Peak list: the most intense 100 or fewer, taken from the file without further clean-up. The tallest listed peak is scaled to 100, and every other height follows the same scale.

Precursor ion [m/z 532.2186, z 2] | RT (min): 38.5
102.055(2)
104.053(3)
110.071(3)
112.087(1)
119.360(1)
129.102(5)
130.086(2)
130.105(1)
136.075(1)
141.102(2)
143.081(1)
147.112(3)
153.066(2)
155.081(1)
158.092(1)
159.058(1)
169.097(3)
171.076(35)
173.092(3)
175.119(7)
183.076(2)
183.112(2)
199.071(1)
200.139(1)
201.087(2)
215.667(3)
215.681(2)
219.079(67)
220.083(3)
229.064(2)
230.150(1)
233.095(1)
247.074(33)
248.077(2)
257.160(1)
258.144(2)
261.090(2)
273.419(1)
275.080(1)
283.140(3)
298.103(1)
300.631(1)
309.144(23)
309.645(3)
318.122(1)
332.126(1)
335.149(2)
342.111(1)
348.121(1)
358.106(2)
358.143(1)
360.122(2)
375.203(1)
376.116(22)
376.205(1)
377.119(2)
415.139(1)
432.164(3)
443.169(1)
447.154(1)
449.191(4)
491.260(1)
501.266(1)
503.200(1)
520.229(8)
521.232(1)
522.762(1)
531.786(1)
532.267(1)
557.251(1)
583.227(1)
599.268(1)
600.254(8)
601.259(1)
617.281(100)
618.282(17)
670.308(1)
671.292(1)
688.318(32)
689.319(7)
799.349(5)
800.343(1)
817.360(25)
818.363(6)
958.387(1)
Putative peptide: DMEAPANC(cam)R
Reliability: secure, 99%
Mods: carbamidomethylation on C8
Formula: C40H66N14O16S2
Mass error: +0.4 ppm
Backbone bonds with an ion: 7 of 8
Order not fixed by the main ion series: D1-M2
Interpreted peaks:
| m/z | ion |
|---|---|
| 175.119 | y1+ |
| 335.149 | y2+ |
| 449.191 | y3+ |
| 520.229 | y4+ |
| 617.281 | y5+ |
| 309.144 | y5++ |
| 688.318 | y6+ |
| 817.360 | y7+ |
| 247.074 | b2+ |
| 376.116 | b3+ |
| 447.154 | b4+ |
| 158.092 | y1-NH3+ |
| 318.122 | y2-NH3+ |
| 432.164 | y3-NH3+ |
| 503.200 | y4-NH3+ |
| 600.254 | y5-NH3+ |
| 300.631 | y5-NH3++ |
| 671.292 | y6-NH3+ |
| 799.349 | y7-H2O+ |
| 229.064 | b2-H2O+ |
| 358.106 | b3-H2O+ |
| 219.079 | a2+ |
| 348.121 | a3+ |
| 141.102 | AP-CO internal |
| 169.097 | AP internal |
| 173.092 | EA-CO internal |
| 183.076 | EA-H2O internal |
| 201.087 | EA internal |
| 233.095 | ME-CO internal |
| 261.090 | ME internal |
| 275.080 | NC(cam) internal |
| 283.140 | PAN internal |
| 332.126 | MEA internal |
| 443.169 | PANC(cam) internal |
| 102.055 | Imm-E |
| 104.053 | Imm-M |
| 112.087 | Imm-R-NH3 |
| 220.083 | a2+ isotope |
| 248.077 | b2+ isotope |
| 309.645 | y5++ isotope |
| 377.119 | b3+ isotope |
| 521.232 | y4+ isotope |
| 601.259 | y5-NH3+ isotope |
| 618.282 | y5+ isotope |
| 689.319 | y6+ isotope |
| 818.363 | y7+ isotope |

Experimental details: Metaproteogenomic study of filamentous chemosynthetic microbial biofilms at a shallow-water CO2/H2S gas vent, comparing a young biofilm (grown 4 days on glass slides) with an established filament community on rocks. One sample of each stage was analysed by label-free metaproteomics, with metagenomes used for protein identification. Sample conditions: organism: microbial mat metagenome (Epsilon- and Gammaproteobacteria); material: filamentous microbial biofilm; setting: shallow-water marine gas vent, about 3 m depth; extract: total protein, Laemmli buffer and urea, in-gel trypsin digest; method: label-free nanoLC-MS/MS, C18, Q Exactive HF, data-dependent acquisition. Enzyme used for proteolysis: trypsin.